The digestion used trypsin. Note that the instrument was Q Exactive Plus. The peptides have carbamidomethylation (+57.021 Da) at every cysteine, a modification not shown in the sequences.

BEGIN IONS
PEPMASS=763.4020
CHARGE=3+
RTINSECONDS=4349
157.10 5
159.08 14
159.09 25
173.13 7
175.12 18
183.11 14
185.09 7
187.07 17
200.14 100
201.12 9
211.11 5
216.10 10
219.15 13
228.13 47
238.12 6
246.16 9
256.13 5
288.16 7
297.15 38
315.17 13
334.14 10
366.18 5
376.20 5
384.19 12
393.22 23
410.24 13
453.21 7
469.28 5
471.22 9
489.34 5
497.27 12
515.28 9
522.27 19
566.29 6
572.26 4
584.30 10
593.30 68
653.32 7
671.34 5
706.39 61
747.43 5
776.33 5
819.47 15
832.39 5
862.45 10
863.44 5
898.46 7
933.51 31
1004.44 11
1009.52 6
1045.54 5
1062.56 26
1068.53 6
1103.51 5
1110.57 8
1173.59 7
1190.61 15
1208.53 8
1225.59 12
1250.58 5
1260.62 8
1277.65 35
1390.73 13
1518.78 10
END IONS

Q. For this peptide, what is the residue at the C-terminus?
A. The residue is arginine (R).

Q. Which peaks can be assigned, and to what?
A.
ion	m/z
y1	175.12
y2	246.16
y3	393.22
y4	522.27
y5	593.30
y5^2	297.15
y6	706.39
y7	819.47
y7^2	410.24
y8	933.51
y9	1062.56
y10	1190.61
y11	1277.65
y12	1390.73
y14	1518.78
b2	228.13
b3	315.17
b5	515.28
b10	898.46
y3-NH3	376.20
y9-NH3	1045.54
y10-NH3	1173.59
y11-NH3	1260.62
b2-NH3	211.11
b5-H2O	497.27
a2	200.14
internal SP-CO	157.10
internal SA	159.08
internal IS-CO	173.13
internal IS-H2O	183.11
internal SP	185.09
internal IS	201.12
internal SQ	216.10
internal PSA-H2O	238.12
internal PSA	256.13
internal SIS	288.16
internal PSAGA	384.19

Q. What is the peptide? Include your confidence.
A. NISISPSAGALSQENLIAEFAR
Assignment confidence: 98%
Likely interfering peptide: GEFVGDFRNDAIDFGWDTFDEETKLK, charge 4, m/z 763.61; its peaks: b2 187.07, b3 334.14, y4 489.34, y6 747.43, y7 862.45, y8 1009.52, y9 1110.57, b11 1208.53, y10 1225.59